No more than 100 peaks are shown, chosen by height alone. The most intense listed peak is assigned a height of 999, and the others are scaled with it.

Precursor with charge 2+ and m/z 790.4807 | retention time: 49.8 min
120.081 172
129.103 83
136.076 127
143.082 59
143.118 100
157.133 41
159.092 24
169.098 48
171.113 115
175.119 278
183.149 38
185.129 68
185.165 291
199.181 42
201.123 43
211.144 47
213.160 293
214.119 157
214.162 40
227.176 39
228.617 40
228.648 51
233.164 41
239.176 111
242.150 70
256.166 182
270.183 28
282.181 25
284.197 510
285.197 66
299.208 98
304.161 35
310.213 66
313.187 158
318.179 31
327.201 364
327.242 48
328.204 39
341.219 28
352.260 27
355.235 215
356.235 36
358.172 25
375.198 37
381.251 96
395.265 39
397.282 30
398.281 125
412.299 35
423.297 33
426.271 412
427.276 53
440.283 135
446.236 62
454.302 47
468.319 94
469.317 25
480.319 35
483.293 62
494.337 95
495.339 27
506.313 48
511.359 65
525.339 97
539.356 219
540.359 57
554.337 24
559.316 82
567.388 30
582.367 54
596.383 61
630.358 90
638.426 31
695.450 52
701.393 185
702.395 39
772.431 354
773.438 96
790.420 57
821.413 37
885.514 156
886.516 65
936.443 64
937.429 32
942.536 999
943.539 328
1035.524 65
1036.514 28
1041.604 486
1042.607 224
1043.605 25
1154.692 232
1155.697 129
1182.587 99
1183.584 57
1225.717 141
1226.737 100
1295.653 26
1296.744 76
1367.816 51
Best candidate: VLAAALVGIAAALAAER
Match confidence: secure
Molecular formula: C71H126N20O20
Precursor mass error: +0.7 ppm
Bonds covered: 15 of 16
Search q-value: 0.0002
Measured neutral mass: 1578.947 Da
Labelled peaks: 175.119 is y1; 304.161 is y2; 375.198 is y3; 446.236 is y4; 559.316 is y5; 630.358 is y6; 701.393 is y7; 772.431 is y8; 885.514 is y9; 942.536 is y10; 1041.604 is y11; 1154.692 is y12; 1225.717 is y13; 213.160 is b2; 284.197 is b3; 355.235 is b4; 426.271 is b5; 539.356 is b6; 638.426 is b7; 695.450 is b8; 358.172 is y3-NH3; 185.165 is a2; 327.242 is a4; 511.359 is a6; 143.082 is AA internal; 143.118 is GI-CO internal; 157.133 is LA-CO internal; 171.113 is GI internal; 185.129 is LA internal; 214.119 is AAA internal; 242.150 is GIA internal; 256.166 is LAA internal; 270.183 is LVG internal; 313.187 is GIAA internal; 327.201 is LAAA internal; 341.219 is ALVG internal; 214.162 is b2 iso1; 328.204 is LAAA internal iso1; 356.235 is b4 iso1; 427.276 is b5 iso1; 540.359 is b6 iso1; 702.395 is y7 iso1; 773.438 is y8 iso1; 886.516 is y9 iso1; 943.539 is y10 iso1; 1042.607 is y11 iso1; 1043.605 is y11 iso2; 1155.697 is y12 iso1

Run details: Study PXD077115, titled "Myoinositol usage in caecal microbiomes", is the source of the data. This sample is of Gallus gallus origin. Sample conditions: material: enrichment culture cell pellet from caecal digesta; treatment: 13C-labelled myo-inositol, 1 mM; dose: 1 mM; time: 8 hour incubation; medium: anaerobic minimal medium, 39 °C. The protease here was trypsin. Fragmentation by HCD; spectra measured on Q Exactive HF.